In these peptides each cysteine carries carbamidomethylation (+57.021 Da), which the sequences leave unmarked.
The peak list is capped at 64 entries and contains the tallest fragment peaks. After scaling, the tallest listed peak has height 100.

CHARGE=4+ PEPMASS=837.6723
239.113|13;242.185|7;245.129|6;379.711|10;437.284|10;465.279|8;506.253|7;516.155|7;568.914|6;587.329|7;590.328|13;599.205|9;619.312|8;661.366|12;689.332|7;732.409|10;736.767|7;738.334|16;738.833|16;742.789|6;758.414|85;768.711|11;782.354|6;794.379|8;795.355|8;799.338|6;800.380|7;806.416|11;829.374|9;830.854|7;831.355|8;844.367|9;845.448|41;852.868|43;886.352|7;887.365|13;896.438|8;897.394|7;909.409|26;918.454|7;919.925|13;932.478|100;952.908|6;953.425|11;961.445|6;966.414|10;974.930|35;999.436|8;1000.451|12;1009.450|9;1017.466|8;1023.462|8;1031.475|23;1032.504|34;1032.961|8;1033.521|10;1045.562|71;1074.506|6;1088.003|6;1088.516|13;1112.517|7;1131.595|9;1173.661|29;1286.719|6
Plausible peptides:
- IITHPNFNGNTLDNDIMLIKLSSPATLNSR plus a calcium ion in place of two protons (+37.947 Da), site not determined [40%]
- anything else [60%]
Observed mass: 3346.660 Da
Fragment matches:
- 590.328: y(5)
- 661.366: y(6)
- 758.414: y(7)
- 379.711: y(7)^2
- 845.448: y(8)
- 932.478: y(9)
- 1045.562: y(10)
- 1173.661: y(11)
- 587.329: y(11)^2
- 1286.719: y(12)
- 465.279: b(4)
- 738.334: b(13)^2
- 795.355: b(14)^2
- 852.868: b(15)^2
- 909.409: b(16)^2
- 974.930: b(17)^2
- 1031.475: b(18)^2
- 1088.003: b(19)^2
- 896.438: b(24)^3
- 245.129: y(2)-NH3
- 806.416: b(7)-NH3
- 844.367: b(15)-NH3^2
- 966.414: b(17)-NH3^2
- 437.284: a(4)
- 239.113: internal TH
- 242.185: internal IK
- 738.833: b(13)^2 isotope

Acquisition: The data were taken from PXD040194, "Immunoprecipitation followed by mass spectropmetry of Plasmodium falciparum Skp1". The sample was prepared from Plasmodium falciparum 3D7. The sample was digested using trypsin. The fragmentation method was HCD, and the measurements were made on Q Exactive HF.